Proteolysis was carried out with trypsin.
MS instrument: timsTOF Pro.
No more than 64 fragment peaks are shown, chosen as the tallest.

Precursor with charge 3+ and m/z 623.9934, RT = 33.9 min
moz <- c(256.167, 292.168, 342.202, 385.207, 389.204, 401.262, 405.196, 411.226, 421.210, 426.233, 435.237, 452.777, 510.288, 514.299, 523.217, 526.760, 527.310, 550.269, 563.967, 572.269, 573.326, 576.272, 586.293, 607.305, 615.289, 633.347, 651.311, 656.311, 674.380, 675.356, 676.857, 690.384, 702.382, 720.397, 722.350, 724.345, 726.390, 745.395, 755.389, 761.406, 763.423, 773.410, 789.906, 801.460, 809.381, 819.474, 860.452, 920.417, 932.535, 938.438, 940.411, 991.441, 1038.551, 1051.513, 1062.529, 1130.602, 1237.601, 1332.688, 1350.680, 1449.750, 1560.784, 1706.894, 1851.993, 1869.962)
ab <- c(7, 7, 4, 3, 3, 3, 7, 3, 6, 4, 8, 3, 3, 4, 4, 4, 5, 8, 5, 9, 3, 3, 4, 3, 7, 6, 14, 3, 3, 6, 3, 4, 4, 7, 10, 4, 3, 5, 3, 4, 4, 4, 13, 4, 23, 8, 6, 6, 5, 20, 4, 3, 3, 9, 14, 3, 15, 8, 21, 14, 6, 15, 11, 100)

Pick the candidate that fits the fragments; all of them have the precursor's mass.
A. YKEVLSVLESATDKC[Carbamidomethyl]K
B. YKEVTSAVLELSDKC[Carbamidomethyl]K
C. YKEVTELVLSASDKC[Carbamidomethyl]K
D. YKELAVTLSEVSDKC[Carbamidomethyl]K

Answer: A
Tally of matched b and y ions: 18 for A, 8 for B, 8 for C and 7 for D.

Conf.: 99%
Labelled peaks:
435.237 → y3
550.269 → y4
651.311 → y5
722.350 → y6
809.381 → y7
405.196 → y7++
938.438 → y8
1051.513 → y9
1237.601 → y11
1350.680 → y12
1449.750 → y13
789.906 → y14++
1706.894 → y15
292.168 → b2
421.210 → b3
720.397 → b6
819.474 → b7
932.535 → b8
920.417 → y8-H2O
1332.688 → y12-H2O
1560.784 → y14-H2O
702.382 → b6-H2O
801.460 → b7-H2O
1130.602 → b10-H2O
773.410 → b14-H2O++
1869.962 → parent
342.202 → int EVL